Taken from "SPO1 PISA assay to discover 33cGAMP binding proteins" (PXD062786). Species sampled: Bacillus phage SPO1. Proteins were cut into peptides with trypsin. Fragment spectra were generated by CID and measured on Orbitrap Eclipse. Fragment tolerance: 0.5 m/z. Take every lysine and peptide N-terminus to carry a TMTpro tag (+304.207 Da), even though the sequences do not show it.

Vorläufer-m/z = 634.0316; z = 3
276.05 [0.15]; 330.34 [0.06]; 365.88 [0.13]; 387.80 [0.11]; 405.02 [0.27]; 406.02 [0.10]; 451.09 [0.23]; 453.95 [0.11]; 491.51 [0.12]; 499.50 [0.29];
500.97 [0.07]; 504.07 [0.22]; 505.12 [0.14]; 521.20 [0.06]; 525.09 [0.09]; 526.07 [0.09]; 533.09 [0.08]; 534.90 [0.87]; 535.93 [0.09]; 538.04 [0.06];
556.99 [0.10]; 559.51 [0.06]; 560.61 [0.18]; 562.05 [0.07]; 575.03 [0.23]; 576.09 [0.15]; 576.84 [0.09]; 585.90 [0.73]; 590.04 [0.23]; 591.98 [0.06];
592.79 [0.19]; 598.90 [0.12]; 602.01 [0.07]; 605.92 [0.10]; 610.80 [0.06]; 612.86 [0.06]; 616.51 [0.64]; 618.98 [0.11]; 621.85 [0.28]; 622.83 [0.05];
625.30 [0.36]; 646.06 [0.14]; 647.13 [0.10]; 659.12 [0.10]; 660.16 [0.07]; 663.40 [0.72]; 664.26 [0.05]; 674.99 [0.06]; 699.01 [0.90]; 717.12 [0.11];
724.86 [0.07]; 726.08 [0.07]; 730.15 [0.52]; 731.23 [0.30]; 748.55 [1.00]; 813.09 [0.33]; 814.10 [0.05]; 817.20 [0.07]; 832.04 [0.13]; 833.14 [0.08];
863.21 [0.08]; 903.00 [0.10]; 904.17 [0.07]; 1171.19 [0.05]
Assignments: 276.05 y2; 405.02 y3; 504.07 y4; 575.03 y5; 646.06 y6; 717.12 y7; 832.04 y8; 585.90 y12^2; 659.12 b4; 730.15 b5; 534.90 b9^2; 663.40 b12^2; 699.01 b13^2; 748.55 b14^2; 813.09 b15^2; 863.21 b16^2; 556.99 y5-18; 499.50 b8^2 or y10-18^2; 406.02 y3 M+1; 731.23 b5 M+1; 833.14 y8 M+1
Best match: ALAVAPGLADAAAVETR (very strong, 99%)
Explained intensity: 59%
Backbone bonds with an ion: 10 of 16
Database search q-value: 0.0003
Residues the ladder does not order: A1-V4, P6-A9